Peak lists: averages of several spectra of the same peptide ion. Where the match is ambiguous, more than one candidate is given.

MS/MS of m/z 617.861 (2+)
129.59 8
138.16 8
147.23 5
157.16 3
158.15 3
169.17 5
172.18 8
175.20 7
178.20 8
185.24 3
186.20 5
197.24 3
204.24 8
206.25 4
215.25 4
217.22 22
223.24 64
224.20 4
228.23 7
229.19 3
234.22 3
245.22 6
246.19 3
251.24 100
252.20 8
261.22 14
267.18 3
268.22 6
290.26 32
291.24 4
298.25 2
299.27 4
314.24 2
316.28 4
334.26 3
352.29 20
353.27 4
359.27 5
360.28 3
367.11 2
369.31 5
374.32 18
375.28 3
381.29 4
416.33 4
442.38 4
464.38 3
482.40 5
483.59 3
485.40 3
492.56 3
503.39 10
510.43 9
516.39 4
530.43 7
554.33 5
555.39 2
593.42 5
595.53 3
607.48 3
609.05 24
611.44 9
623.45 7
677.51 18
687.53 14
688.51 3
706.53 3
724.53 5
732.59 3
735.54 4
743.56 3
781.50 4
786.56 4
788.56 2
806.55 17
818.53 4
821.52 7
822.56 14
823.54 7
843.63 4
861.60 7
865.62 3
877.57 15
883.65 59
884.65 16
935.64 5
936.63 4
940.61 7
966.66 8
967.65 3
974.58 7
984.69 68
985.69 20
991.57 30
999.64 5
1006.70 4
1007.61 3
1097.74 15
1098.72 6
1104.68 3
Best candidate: HLTPVALELGGK, probability 99%
Modifications: none | Elemental formula: C56H95N15O16 | Monoisotopic mass: 1233.7081 Da | Explained intensity: 55% | Bond coverage: 10 of 11 | Order not fixed by the main ion series: A6-L7
Peak labels: [(147.23, "y(1)"), (204.24, "y(2)"), (261.22, "y(3)"), (374.32, "y(4)"), (503.39, "y(5)"), (687.53, "y(7)"), (786.56, "y(8)"), (883.65, "y(9)"), (984.69, "y(10)"), (1097.74, "y(11)"), (251.24, "b(2)"), (352.29, "b(3)"), (732.59, "b(7)"), (861.60, "b(8)"), (974.58, "b(9)"), (186.20, "y(2)-H2O"), (485.40, "y(5)-H2O"), (865.62, "y(9)-H2O"), (966.66, "y(10)-H2O"), (334.26, "b(3)-H2O"), (530.43, "b(5)-H2O"), (843.63, "b(8)-H2O"), (223.24, "a(2)"), (609.05, "prec-H2O 2+"), (353.27, "b(3) iso1"), (375.28, "y(4) iso1"), (688.51, "y(7) iso1"), (884.65, "y(9) iso1"), (985.69, "y(10) iso1"), (1098.72, "y(11) iso1")]

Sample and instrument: Organism: Zea mays. MS2 fragmentation method: HCD. Expect fragment mass errors of up to 0.5 m/z.